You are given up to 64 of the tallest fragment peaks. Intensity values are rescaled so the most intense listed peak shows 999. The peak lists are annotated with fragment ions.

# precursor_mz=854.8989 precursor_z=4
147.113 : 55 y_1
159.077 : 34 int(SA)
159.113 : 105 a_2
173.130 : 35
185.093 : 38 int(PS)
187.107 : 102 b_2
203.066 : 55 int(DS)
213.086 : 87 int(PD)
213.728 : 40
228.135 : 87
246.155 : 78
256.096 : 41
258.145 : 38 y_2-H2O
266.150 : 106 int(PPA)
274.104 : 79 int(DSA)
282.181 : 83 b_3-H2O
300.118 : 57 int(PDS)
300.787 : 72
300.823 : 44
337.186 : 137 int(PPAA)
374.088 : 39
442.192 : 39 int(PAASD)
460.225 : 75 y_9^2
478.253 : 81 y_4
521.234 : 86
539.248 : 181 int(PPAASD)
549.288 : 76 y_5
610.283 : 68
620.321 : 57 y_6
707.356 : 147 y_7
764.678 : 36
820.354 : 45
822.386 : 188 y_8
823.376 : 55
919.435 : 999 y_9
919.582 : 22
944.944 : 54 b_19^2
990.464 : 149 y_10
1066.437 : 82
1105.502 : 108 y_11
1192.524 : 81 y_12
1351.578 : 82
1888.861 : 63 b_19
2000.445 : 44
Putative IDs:
1. VSLGDSAQM[+15.9949]PSAHHGPQATPPAASDAPDSAATTEK	0.90
Matched intensity: 77%
Bonds covered: 12 of 34
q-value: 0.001
Organism: Rattus norvegicus
Precursor neutral mass: 3415.566 Da
Residues the ladder does not order: V1-S2, L3-T19, P20-A23, T32-E34

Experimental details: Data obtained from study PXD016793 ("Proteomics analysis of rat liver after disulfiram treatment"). Species of origin: Rattus norvegicus. Sample conditions: strain: Sprague-Dawley; material: liver; treatment: disulfiram; dose: 100 mg/kg body weight; medium: standard diet; time: 12 weeks. Protease: trypsin. MS2 spectra: HCD, acquired on Q Exactive.